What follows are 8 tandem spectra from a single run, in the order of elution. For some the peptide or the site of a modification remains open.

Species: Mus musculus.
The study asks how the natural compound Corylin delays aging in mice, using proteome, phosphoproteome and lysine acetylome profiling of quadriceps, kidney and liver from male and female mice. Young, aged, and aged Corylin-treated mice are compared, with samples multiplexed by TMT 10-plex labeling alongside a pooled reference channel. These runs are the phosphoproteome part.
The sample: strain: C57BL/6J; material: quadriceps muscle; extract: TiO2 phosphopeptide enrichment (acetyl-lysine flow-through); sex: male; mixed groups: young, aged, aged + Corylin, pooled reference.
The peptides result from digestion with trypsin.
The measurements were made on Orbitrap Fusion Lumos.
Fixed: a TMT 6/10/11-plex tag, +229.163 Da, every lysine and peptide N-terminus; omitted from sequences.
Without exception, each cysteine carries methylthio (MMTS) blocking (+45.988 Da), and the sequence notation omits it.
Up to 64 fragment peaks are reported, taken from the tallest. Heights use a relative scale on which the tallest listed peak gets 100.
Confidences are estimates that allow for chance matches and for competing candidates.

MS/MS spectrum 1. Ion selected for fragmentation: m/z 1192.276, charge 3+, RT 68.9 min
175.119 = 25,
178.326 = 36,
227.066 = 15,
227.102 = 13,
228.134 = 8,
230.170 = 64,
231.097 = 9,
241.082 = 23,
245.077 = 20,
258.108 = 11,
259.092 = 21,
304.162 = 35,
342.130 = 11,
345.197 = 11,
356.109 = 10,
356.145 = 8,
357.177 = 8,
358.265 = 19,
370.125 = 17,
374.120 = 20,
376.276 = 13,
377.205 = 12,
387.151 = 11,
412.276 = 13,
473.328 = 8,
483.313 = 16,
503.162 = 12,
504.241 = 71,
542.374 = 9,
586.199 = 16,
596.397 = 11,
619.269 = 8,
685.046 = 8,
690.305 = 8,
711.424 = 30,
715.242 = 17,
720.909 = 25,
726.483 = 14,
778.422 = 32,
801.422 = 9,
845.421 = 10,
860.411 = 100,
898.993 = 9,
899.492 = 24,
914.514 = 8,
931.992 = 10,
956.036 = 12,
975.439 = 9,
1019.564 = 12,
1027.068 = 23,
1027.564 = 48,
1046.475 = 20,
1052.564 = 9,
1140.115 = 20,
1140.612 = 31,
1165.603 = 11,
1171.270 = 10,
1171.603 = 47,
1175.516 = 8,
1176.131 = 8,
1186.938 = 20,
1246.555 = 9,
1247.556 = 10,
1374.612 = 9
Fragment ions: [(175.119, "y1"), (304.162, "y2"), (504.241, "y4"), (619.269, "y5"), (690.305, "y6"), (860.411, "y8"), (975.439, "y9"), (1046.475, "y10"), (1175.516, "y11"), (1246.555, "y12"), (1374.612, "y13"), (801.422, "b10-NH3(2+)"), (258.108, "internal ADA"), (357.177, "internal DLQ"), (387.151, "internal AEAD"), (230.170, "whole tag"), (1247.556, "y12 13C")]
Proposed sequence: MVALMQEKNDLQLQVQAEADGLADAEER with an M+1 precursor (toss-up) / MVALMQEKNDLQ(deam)LQVQAEADGLADAEER (long shot) / MVALMQEKN(deam)DLQLQVQAEADGLADAEER (long shot) / MVALMQ(deam)EKNDLQLQVQAEADGLADAEER (long shot)
Precursor neutral mass: 3573.806 Da (M+1 peak)

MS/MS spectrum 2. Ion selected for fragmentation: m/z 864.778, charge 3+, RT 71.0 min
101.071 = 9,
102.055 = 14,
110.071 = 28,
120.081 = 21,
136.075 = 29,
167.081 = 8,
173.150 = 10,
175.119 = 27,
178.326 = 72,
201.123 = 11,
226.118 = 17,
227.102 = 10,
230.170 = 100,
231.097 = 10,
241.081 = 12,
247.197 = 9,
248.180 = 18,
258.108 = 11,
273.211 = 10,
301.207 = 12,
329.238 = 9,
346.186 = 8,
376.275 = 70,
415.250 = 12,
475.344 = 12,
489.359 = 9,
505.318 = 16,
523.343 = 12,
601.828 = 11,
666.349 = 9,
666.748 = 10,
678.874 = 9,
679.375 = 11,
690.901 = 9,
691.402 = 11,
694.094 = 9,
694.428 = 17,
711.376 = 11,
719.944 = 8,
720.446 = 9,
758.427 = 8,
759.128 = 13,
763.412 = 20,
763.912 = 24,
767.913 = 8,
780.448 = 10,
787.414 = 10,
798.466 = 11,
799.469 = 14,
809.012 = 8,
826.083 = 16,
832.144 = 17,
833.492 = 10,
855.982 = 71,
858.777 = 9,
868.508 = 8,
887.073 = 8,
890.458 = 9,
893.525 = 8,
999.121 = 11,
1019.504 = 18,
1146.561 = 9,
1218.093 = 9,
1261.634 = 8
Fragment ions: [(175.119, "y1"), (601.828, "y10(2+)"), (666.349, "y11(2+)"), (787.414, "y13(2+)"), (1146.561, "y19(2+)"), (301.207, "b1"), (415.250, "b2"), (890.458, "b6"), (1019.504, "b7"), (1261.634, "b9"), (273.211, "a1"), (858.777, "parent-H2O(3+)"), (101.071, "imm. Q"), (102.055, "imm. E"), (230.170, "whole tag")]
Proposed sequence: ANLM(diox)QAEIEELRASLEQTER (toss-up)
Precursor neutral mass: 2591.312 Da

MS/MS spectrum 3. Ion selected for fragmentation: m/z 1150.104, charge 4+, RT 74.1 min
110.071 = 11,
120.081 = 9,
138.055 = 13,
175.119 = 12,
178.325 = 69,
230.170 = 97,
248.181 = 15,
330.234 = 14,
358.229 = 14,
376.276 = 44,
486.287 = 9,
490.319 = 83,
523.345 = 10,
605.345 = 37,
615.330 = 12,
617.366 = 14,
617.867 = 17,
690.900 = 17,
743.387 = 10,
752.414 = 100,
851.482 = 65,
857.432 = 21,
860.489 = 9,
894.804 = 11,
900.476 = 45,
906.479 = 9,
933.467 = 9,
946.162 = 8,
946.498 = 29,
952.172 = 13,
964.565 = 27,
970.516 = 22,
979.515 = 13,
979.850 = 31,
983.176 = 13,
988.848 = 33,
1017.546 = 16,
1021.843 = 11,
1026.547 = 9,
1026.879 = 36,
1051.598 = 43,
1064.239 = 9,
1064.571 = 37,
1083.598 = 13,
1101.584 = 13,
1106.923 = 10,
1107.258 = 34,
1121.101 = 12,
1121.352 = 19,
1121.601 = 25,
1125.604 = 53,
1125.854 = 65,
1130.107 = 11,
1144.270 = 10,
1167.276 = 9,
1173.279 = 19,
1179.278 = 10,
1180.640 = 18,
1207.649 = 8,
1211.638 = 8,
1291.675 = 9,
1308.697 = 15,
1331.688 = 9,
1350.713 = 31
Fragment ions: [(376.276, "y1"), (490.319, "y2"), (605.345, "y3"), (752.414, "y4"), (851.482, "y5"), (964.565, "y6"), (1051.598, "y7"), (1180.640, "y8"), (1308.697, "y9"), (358.229, "b1"), (486.287, "b2"), (615.330, "b3"), (743.387, "b4"), (857.432, "b5"), (970.516, "b6"), (1083.598, "b7"), (1291.675, "y9-NH3"), (330.234, "a1"), (110.071, "imm. H"), (120.081, "imm. F"), (230.170, "whole tag")]
Proposed sequence: QQEQNIINYKS(ph)NIDRLEGDHQLLQESLVFDNK with an M+1 precursor (toss-up) / QQEQNIINYKS(ph)N(deam)IDRLEGDHQLLQESLVFDNK (long shot) / QQEQNIINY(ph)KSNIDRLEGDHQLLQESLVFDNK with an M+1 precursor (long shot) / QQEQNIIN(deam)YKS(ph)NIDRLEGDHQLLQESLVFDNK (long shot)
Species: Mus musculus; Precursor neutral mass: 4596.387 Da (M+1 peak)

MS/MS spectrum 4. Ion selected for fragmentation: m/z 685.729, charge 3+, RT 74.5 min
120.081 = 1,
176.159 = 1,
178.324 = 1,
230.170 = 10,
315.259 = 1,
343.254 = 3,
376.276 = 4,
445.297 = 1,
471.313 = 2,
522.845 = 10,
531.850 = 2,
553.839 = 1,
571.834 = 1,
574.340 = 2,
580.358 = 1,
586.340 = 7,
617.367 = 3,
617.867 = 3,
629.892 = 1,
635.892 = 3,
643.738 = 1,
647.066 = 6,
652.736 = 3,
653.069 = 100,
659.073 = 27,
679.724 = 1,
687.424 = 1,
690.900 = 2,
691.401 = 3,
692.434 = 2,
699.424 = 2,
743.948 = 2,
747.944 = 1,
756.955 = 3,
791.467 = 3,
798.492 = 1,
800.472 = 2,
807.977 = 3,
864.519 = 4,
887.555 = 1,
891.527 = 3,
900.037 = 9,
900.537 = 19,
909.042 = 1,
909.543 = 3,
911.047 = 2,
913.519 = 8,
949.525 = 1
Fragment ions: [(376.276, "y1"), (571.834, "y5(2+)"), (343.254, "b1"), (471.313, "b2"), (586.340, "b3"), (699.424, "b4"), (798.492, "b5"), (913.519, "b6"), (635.892, "b7(2+)"), (692.434, "b8(2+)"), (756.955, "b9(2+)"), (445.297, "y2-H3PO4"), (574.340, "y3-H3PO4"), (687.424, "y4-H3PO4"), (522.845, "y5-H3PO4(2+)"), (580.358, "y6-H3PO4(2+)"), (629.892, "y7-H3PO4(2+)"), (743.948, "y9-H3PO4(2+)"), (807.977, "y10-H3PO4(2+)"), (747.944, "b9-H2O(2+)"), (791.467, "b10-H3PO4(2+)"), (315.259, "a1"), (653.069, "parent-H3PO4(3+)"), (679.724, "parent-H2O(3+)"), (230.170, "whole tag")]
Proposed sequence: LQDLVDKLQ(deam)S(ph)K (very likely)
PTMs: deamidation on Q9 and phosphorylation on S10; Bonds covered: 10 of 10; Species: Mus musculus; Precursor neutral mass: 2054.165 Da

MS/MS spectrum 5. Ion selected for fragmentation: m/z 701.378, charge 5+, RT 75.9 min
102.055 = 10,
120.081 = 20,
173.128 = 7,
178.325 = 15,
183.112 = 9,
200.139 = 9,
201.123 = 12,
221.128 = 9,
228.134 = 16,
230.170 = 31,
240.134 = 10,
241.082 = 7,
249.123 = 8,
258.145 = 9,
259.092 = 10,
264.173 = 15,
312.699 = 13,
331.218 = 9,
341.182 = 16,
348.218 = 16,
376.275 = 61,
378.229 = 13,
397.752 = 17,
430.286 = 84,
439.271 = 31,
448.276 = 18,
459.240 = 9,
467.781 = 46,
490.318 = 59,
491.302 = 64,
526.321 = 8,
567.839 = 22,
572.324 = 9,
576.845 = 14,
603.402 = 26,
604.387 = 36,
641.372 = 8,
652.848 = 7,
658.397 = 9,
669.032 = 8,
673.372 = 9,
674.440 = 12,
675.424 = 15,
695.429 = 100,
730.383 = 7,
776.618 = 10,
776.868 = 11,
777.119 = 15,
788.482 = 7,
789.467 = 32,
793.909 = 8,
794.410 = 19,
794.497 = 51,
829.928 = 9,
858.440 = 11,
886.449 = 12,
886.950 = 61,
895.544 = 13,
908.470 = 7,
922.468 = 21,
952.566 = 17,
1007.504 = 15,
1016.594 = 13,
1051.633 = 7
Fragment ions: [(376.275, "y1"), (491.302, "y2"), (604.387, "y3"), (675.424, "y4"), (789.467, "y5"), (1016.594, "y7"), (331.218, "b1"), (430.286, "b2"), (695.429, "b5"), (794.497, "b6"), (895.544, "b7"), (952.566, "b8"), (1051.633, "b9"), (658.397, "y4-NH3"), (173.128, "internal VT-CO"), (183.112, "internal VT-H2O"), (200.139, "internal IN-CO"), (201.123, "internal VT"), (221.128, "internal TF-CO"), (228.134, "internal IN"), (240.134, "internal VTG-H2O"), (241.082, "internal EE-H2O"), (249.123, "internal TF"), (258.145, "internal VTG"), (259.092, "internal EE"), (102.055, "imm. E"), (120.081, "imm. F"), (230.170, "whole tag")]
Proposed sequence: TVPPAVTGVTFLSGGQSEEEASINLNAIN(deam)K (toss-up) / TVPPAVTGVTFLSGGQSEEEASINLN(deam)AINK (long shot) / TVPPAVTGVTFLSGGQSEEEASIN(deam)LNAINK (long shot)
Species: Mus musculus; Precursor neutral mass: 3501.854 Da

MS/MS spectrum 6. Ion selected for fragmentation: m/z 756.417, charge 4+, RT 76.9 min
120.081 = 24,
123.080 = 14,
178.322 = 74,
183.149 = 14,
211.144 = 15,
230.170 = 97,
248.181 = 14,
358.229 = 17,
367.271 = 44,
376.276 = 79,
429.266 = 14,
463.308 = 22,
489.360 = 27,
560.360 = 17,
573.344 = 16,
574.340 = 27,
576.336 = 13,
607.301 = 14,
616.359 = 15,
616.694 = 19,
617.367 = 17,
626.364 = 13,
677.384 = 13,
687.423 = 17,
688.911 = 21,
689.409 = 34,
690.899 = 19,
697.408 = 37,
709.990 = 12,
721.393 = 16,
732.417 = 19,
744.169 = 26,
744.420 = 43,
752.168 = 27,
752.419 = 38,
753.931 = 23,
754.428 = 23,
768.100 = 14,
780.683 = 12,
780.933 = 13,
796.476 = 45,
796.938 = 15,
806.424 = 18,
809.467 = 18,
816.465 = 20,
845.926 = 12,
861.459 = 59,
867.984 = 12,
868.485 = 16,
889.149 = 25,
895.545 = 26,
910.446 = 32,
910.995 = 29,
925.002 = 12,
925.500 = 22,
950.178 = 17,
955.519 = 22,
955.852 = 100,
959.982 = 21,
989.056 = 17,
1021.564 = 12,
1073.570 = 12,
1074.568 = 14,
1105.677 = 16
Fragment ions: [(376.276, "y1"), (463.308, "y2"), (721.393, "y4"), (573.344, "y10(3+)"), (616.359, "y11(3+)"), (889.149, "y18(3+)"), (358.229, "b1"), (429.266, "b2"), (576.336, "b3"), (677.384, "b4"), (806.424, "b5"), (768.100, "b15(3+)"), (574.340, "y3-H2O"), (1073.570, "y7-H2O"), (752.168, "parent-NH3(4+)"), (120.081, "imm. F"), (230.170, "whole tag"), (616.694, "y11(3+) 13C"), (752.419, "parent-NH3(4+) 13C"), (1074.568, "y7-H2O 13C")]
Proposed sequence: QAFTQ(deam)QIEELKRQLEEESK (likely) / QAFTQQIEELKRQLEEESK with an M+1 precursor (long shot) / QAFTQQ(deam)IEELKRQLEEESK (long shot)
Species: Mus musculus; Precursor neutral mass: 3021.639 Da

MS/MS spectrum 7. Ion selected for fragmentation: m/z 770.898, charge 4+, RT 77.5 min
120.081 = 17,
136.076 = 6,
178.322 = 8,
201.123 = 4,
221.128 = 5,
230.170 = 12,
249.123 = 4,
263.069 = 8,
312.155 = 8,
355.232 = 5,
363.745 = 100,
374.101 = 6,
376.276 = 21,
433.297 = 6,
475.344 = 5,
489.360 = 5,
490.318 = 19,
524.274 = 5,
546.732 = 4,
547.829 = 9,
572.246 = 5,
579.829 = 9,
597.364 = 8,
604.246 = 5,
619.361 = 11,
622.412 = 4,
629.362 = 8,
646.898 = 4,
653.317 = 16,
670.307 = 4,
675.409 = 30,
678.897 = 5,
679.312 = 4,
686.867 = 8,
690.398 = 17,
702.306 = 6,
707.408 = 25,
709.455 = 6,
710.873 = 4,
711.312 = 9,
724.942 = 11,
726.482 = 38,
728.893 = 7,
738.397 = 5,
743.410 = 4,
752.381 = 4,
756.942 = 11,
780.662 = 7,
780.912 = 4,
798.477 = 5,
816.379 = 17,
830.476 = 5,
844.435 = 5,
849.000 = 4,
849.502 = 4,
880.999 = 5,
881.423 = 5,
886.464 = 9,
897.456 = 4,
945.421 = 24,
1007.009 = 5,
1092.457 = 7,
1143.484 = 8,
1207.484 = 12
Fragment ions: [(376.276, "y1"), (726.482, "y4"), (363.745, "y4(2+)"), (579.829, "y8(2+)"), (629.362, "y9(2+)"), (678.897, "y10(2+)"), (707.408, "y11(2+)"), (756.942, "y12(2+)"), (830.476, "y13(2+)"), (880.999, "y14(2+)"), (1092.457, "b6"), (1207.484, "b7"), (709.455, "y4-NH3"), (355.232, "y4-NH3(2+)"), (547.829, "y8-CH4SO(2+)"), (597.364, "y9-CH4SO(2+)"), (646.898, "y10-CH4SO(2+)"), (675.409, "y11-CH4SO(2+)"), (724.942, "y12-CH4SO(2+)"), (798.477, "y13-CH4SO(2+)"), (849.000, "y14-CH4SO(2+)"), (221.128, "internal TF-CO"), (249.123, "internal TF"), (120.081, "imm. F"), (136.076, "imm. Y"), (230.170, "whole tag"), (849.502, "y14-CH4SO(2+) 13C")]
Proposed sequence: FM(diox)EYEMDLTFVGVVGM(ox)LDPPRK (toss-up) / FMEYEM(diox)DLTFVGVVGM(ox)LDPPRK (long shot)
Species: Mus musculus; Precursor neutral mass: 3079.563 Da

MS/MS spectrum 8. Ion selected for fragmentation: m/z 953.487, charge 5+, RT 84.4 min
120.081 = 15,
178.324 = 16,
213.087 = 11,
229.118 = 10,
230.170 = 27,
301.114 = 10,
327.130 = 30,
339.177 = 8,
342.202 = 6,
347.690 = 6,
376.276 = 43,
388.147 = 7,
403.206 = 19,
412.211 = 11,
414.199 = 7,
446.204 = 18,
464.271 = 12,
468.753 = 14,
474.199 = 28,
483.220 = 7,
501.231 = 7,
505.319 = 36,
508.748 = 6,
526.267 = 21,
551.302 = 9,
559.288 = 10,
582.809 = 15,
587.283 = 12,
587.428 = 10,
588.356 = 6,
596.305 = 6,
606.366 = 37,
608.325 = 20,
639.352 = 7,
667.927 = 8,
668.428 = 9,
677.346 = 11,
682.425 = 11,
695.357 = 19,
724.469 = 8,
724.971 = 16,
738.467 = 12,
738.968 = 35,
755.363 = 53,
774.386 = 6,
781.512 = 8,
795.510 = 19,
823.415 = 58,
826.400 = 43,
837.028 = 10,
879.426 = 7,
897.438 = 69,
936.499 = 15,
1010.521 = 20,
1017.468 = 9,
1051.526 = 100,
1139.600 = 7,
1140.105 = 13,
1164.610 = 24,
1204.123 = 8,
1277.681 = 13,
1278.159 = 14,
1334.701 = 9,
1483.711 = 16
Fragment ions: [(376.276, "y1"), (505.319, "y2"), (606.366, "y3"), (755.363, "y4"), (826.400, "y5"), (897.438, "y6"), (1010.521, "y7"), (1483.711, "y11"), (464.271, "b2"), (551.302, "b3"), (608.325, "b4"), (695.357, "b5"), (823.415, "b6"), (936.499, "b7"), (1051.526, "b8"), (1164.610, "b9"), (1139.600, "b17(2+)"), (1204.123, "b18(2+)"), (588.356, "y3-H2O"), (879.426, "y6-H2O"), (677.346, "b5-H2O"), (213.087, "internal PD"), (229.118, "internal ID"), (301.114, "internal DQG"), (327.130, "internal PDN"), (342.202, "internal IDI"), (388.147, "internal SN(deam)GQ"), (414.199, "internal IDQG"), (474.199, "internal PDNF"), (587.283, "internal PDNFI"), (120.081, "imm. F"), (230.170, "whole tag"), (1140.105, "b17(2+) 13C")]
Proposed sequence: AYSGSQIDILIDQGKDDEFLSN(deam)GQLLPDNFIAACTEK (likely) / AYSGSQIDILIDQGKDDEFLSNGQLLPDNFIAACTEK with an M+1 precursor (long shot)
Species: Mus musculus; Precursor neutral mass: 4762.399 Da